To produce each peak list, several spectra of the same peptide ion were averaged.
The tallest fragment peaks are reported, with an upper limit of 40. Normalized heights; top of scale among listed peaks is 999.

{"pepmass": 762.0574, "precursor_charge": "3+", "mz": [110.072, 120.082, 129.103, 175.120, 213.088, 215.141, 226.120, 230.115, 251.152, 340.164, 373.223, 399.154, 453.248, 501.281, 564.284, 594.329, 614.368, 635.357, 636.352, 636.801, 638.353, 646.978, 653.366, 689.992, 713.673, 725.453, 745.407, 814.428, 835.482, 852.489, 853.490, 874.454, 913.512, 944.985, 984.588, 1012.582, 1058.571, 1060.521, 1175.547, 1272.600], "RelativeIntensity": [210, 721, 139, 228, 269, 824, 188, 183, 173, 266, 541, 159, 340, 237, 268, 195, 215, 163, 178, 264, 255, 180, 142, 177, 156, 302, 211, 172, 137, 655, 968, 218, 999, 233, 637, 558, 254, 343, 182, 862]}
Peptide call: RLLVGWMGVPDGEEMLQPTR, 99%
Formula: C100H162N28O29S2 | Calculated monoisotopic mass: 2283.1504 Da | Intensity explained: 44% | Order taken from the database: R1-W6, M7-G8, G12-E13, P18-T19
Ion assignments: 175.120 -> y1, 373.223 -> y3, 399.154 -> int PDGE, 501.281 -> y4, 614.368 -> y5, 636.801 -> y11 2+, 725.453 -> b6, 745.407 -> y6, 874.454 -> y7, 913.512 -> b8, 984.588 -> a9, 1012.582 -> b9, 1060.521 -> y9, 1175.547 -> y10, 1272.600 -> y11

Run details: In terms of species, the sample is from Escherichia coli. Fragmented by HCD.